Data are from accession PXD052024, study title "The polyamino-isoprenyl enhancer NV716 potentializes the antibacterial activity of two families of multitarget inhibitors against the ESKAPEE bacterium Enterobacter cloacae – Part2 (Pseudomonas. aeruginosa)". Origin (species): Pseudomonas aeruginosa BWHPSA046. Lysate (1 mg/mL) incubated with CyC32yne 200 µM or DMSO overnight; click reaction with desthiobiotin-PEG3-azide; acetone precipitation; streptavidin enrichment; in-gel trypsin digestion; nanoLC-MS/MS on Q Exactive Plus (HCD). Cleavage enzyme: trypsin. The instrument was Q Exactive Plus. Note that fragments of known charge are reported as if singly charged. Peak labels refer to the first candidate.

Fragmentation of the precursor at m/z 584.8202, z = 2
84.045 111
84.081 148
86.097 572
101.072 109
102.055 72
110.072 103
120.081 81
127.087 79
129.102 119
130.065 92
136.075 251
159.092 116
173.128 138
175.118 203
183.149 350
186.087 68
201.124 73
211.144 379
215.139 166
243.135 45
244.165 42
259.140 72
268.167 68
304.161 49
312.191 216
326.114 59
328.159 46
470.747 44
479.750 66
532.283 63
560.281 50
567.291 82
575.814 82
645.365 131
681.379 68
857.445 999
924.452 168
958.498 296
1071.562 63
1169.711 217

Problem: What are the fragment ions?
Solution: 84.045: immonium Q-NH3, 86.097: immonium L/I, 101.072: immonium Q, 175.118: y1, 183.149: a2, 211.144: b2, 215.139: internal-LT, 312.191: b3, 470.747: y8-H2O²⁺, 479.750: y8²⁺, 532.283: y4, 575.814: precursor-H2O²⁺, 645.365: y5, 857.445: y7, 958.498: y8

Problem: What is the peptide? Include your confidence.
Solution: PLTPDITQQR, 99%

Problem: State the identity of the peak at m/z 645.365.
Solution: What appears at m/z 645.365 is y5, namely the last 5 residues (ITQQR), charge 1+.

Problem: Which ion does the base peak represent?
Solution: You are looking at y7 at m/z 857.445, which corresponds to the last 7 residues (PDITQQR), charge 1+.

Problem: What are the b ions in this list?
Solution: b2 and b3.